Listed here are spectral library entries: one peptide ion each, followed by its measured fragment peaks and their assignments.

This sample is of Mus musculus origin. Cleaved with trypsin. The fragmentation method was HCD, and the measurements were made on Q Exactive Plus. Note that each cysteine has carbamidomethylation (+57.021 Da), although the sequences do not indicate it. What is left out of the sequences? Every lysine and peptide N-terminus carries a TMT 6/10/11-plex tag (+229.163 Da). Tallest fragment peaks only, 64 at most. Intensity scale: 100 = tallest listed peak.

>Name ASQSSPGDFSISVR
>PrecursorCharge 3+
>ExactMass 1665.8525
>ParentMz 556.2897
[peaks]
208.071 100, 376.274 75, 516.296 64 (b3), 230.169 64 (cleaved tag), 270.107 63 (internal PGD), 585.317 62 (b4-H2O),
603.328 55 (b4), 977.500 48 (y9), 708.401 47 (y6), 880.449 47 (y8), 175.118 45 (y1), 322.114 44,
677.437 43, 388.238 43 (b2), 561.333 42 (y5), 120.081 41 (imm F), 405.265 36, 690.358 35 (b5),
590.405 33, 301.206 33 (b1), 489.358 31, 662.364 31 (a5), 305.087 28, 575.332 25 (a4),
293.162 25, 191.045 25, 361.218 23 (y3), 110.071 21, 672.348 20 (b5-H2O), 823.428 20 (y7),
165.065 19, 488.301 16 (a3), 248.180 15, 390.176 14, 155.081 14 (internal PG), 474.301 14 (y4),
489.254 14 (y9++), 407.203 13, 163.049 11, 181.060 11, 344.191 11 (y3-NH3), 157.060 10,
475.343 10, 159.112 10 (internal SV-CO), 201.123 10 (internal SI), 273.211 10 (a1), 187.107 10 (internal SV), 387.254 9,
389.181 9, 235.107 9 (internal FS), 435.198 9, 158.092 9 (y1-NH3), 370.228 9 (b2-H2O), 360.243 8 (a2),
136.075 8, 373.149 8, 904.557 8, 588.427 8, 198.123 8, 641.415 8,
275.644 7, 257.160 6 (y2-NH3), 101.071 6 (imm Q), 960.471 6 (y9-NH3)
//
ID confidence: 99%

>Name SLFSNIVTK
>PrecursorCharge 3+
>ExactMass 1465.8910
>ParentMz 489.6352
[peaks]
477.322 100 (y2), 778.426 69 (b5), 230.169 57 (cleaved tag), 376.274 52 (y1), 120.081 46 (imm F), 576.390 45 (y3),
430.285 45 (b2), 577.352 31 (b3), 664.384 26 (b4), 248.180 23, 317.201 15 (b1), 463.306 14,
750.432 14 (a5), 646.374 13 (b4-H2O), 295.157 13, 530.291 11, 110.071 10, 760.415 10 (b5-H2O),
629.359 9, 247.196 9, 402.290 8 (a2), 891.510 7 (b6), 344.212 7, 562.374 7,
473.326 6, 549.357 6 (a3), 331.133 6, 202.081 6 (internal SN), 270.145 5, 502.297 5,
136.075 5, 433.296 5, 176.159 5, 299.636 4, 175.118 4, 636.391 4 (a4),
200.139 4, 733.398 4, 558.380 4 (y3-H2O), 863.516 4 (a6), 188.159 4, 183.112 4 (internal VT-H2O),
476.317 3, 343.252 3, 175.156 3, 173.128 3 (internal VT-CO), 412.274 3 (b2-H2O), 159.091 3,
256.149 3, 777.425 3, 165.102 3, 185.164 3, 447.310 3, 487.306 3,
201.123 3 (internal VT), 173.149 2, 732.422 2, 133.086 2, 301.185 2, 263.190 2,
155.118 2, 245.180 2, 776.424 2, 459.310 2 (y2-H2O)
//
ID confidence: 99%

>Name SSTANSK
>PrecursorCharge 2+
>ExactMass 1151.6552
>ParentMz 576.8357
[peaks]
230.169 100 (cleaved tag), 995.533 36, 997.539 30, 463.306 24 (y2), 994.534 22, 502.729 20,
107.967 20, 317.201 17 (b1), 567.828 16 (precursor-H2O++), 376.274 15 (y1), 115.087 12, 188.159 12,
923.496 11, 289.206 10 (a1), 404.233 10 (b2), 795.402 10, 505.280 10 (b3), 648.387 10 (y4),
690.360 9 (b5), 836.463 9 (y6), 980.522 8, 554.819 8, 248.180 7, 545.808 7,
376.239 7 (a2), 749.435 6 (y5), 477.287 6 (a3), 172.108 4, 173.149 4, 568.821 4,
977.516 4, 548.324 4, 982.462 4, 186.152 3, 176.159 3, 158.092 3,
383.023 3, 207.112 3, 272.191 3, 777.391 3 (b6), 110.071 3, 469.757 3,
175.119 3, 423.017 3, 263.191 2, 136.075 2, 561.828 2, 469.256 2,
343.170 2, 267.474 2, 164.920 2, 112.087 2
//
ID confidence: 98%

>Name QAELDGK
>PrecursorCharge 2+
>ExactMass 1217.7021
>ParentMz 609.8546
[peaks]
230.170 100 (cleaved tag), 433.296 76 (y2), 358.228 34 (b1), 786.417 32 (b5), 376.275 28 (y1), 558.307 26 (b3),
1061.579 24, 330.233 22 (a1), 1064.591 19, 429.265 18 (b2), 861.487 15 (y6), 209.128 13,
661.407 12 (y4), 136.075 11, 188.159 10, 110.071 10, 1060.581 10, 176.159 9,
548.323 9 (y3), 601.344 8 (precursor-NH3++), 671.391 8 (b4), 530.314 7 (a3), 153.138 7, 489.358 7,
173.149 7, 790.449 7 (y5), 523.828 7, 989.541 7, 227.138 6, 181.133 6,
247.196 6, 603.403 6, 186.153 5, 199.143 5, 175.156 5, 401.268 5 (a2),
159.091 4, 717.444 4, 1046.561 4, 1044.560 4, 248.180 4, 536.305 4,
929.519 4, 313.243 3, 846.486 3, 600.852 3 (precursor-H2O++), 359.211 3, 843.437 3 (b6),
635.372 3, 138.054 2, 175.118 2, 643.393 2 (y4-H2O), 158.136 2, 155.081 1,
531.292 1 (y3-NH3), 329.238 1, 331.217 1, 101.071 1 (imm Q), 769.395 1 (b5-NH3), 183.149 1,
229.166 1, 157.133 1, 185.092 1, 560.357 1
//
ID confidence: 99%

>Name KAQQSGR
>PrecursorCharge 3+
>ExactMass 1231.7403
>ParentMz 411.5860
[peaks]
230.169 100 (cleaved tag), 156.948 75, 538.814 66, 538.312 65, 380.259 54, 175.118 42 (y1),
241.925 35, 537.811 33, 158.092 23 (y1-NH3), 402.747 21, 280.219 21, 918.491 20,
393.764 20 (b3++), 107.967 19, 329.735 19 (b2++), 457.793 17 (b4++), 112.087 15 (imm R-NH3), 646.324 14 (y6),
247.196 14, 916.494 13, 922.513 13, 358.263 13, 379.764 12, 530.805 12,
248.180 11, 294.217 10 (b1++), 443.797 10, 666.397 10, 502.293 10, 115.087 10,
668.388 10, 116.071 9, 315.737 9, 920.494 8, 581.917 8, 110.071 8,
188.159 8, 327.077 8, 429.300 8, 176.159 8, 487.311 7, 447.228 7 (y4),
259.159 7, 164.920 7, 529.821 6 (b6++), 319.172 6 (y3), 581.871 5, 313.243 4,
136.075 4, 529.311 4, 924.507 4, 402.277 4, 405.583 4 (precursor-H2O+++), 113.071 4,
492.304 4 (b5-H2O++), 229.166 4, 200.102 3, 406.247 3, 380.736 3, 173.149 3,
397.578 3, 523.301 3, 521.307 3 (b6-NH3++), 232.140 3 (y2)
//
ID confidence: 99%